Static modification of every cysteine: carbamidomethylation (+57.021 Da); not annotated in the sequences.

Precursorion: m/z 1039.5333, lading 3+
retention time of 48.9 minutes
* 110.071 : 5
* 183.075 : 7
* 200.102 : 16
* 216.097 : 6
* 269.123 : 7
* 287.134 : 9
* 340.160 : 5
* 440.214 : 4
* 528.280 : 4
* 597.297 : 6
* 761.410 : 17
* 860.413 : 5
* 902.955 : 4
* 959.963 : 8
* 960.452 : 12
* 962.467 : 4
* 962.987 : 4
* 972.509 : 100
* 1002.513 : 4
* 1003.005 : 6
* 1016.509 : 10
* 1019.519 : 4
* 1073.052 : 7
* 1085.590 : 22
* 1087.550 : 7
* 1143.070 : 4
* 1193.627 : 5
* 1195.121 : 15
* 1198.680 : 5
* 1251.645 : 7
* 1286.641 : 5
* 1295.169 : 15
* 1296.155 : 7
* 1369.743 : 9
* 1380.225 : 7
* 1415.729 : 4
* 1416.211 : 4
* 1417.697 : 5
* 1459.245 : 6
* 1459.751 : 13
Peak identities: 761.410 = y7; 972.509 = y9 +PN; 1085.590 = y10 +I; 1198.680 = y11 +I; 1369.743 = y13 +GN; 1087.550 = y20++; 1195.121 = y22++ +SQ; 1251.645 = y23++ +I; 1295.169 = y24++ +S; 1380.225 = y26++ +GL; 1415.729 = y27++ +A; 1459.245 = y28++ +S; 200.102 = b2 +AQ; 287.134 = b3 +S; 528.280 = b6 +AGL; 1193.627 = b12; 902.955 = b18++; 959.963 = b19++ +N; 1016.509 = b20++ +I; 1073.052 = b21++ +I; 1143.070 = y21-NH3++; 1286.641 = y24-NH3++; 183.075 = b2-NH3; 269.123 = b3-H2O; 340.160 = b4-H2O; 597.297 = b7-H2O; 216.097 = internal QS; 110.071 = imm. H; 1459.751 = y28++ isotope
Candidate sequences:
1. AQSAGLSISQHLLSGCHGNIIPNPTTLSSR	0.90
PTMs: only the fixed ones
Calculated monoisotopic mass: 3115.5833 Da
Error: -1.7 ppm
Matched intensity: 85%
Backbone bonds with an ion: 14 of 29
Order not shown by the fragments: A1-Q2, G5-L6, S9-Q10, H11-L12, L13-H17, P22-N23, P24-R30

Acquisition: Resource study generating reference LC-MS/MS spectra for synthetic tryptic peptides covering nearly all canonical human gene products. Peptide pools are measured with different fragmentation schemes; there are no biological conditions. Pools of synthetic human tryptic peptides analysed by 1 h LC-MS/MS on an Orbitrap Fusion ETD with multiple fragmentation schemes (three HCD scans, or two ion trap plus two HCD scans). Sample details: run type: standard. Dissociation method: HCD. Source: synthetic peptides.